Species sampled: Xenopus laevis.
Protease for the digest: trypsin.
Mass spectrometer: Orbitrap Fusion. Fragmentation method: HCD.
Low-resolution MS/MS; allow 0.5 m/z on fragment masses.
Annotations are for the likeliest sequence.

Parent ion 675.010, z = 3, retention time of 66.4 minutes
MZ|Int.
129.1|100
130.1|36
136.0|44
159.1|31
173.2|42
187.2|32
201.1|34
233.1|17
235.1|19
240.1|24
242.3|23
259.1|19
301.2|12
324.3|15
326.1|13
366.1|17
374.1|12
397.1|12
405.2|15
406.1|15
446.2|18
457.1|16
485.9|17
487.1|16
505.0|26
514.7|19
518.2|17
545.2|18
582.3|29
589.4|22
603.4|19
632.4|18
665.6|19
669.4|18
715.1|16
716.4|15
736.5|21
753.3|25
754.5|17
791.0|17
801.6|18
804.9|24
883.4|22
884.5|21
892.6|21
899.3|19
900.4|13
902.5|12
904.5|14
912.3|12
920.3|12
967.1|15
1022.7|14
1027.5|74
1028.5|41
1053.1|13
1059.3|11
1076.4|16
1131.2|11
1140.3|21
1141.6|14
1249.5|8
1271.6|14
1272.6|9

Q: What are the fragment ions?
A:
Imm-Y	136.0
b4 2+	242.3
y2-H2O	259.1
y3	405.2
b8 2+	457.1
b9 2+	514.7
y4	518.2
b5	582.3
y5	589.4
b13 2+	753.3
y7	883.4
b8	912.3
b9	1027.5
b9 M+1	1028.5
b11	1271.6
b11 M+1	1272.6

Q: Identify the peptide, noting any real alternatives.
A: VRINVSQDDIMYALKEE (confidence 0.99)

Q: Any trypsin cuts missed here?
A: Yes, 2; the enzyme did not cut after R2 and K15.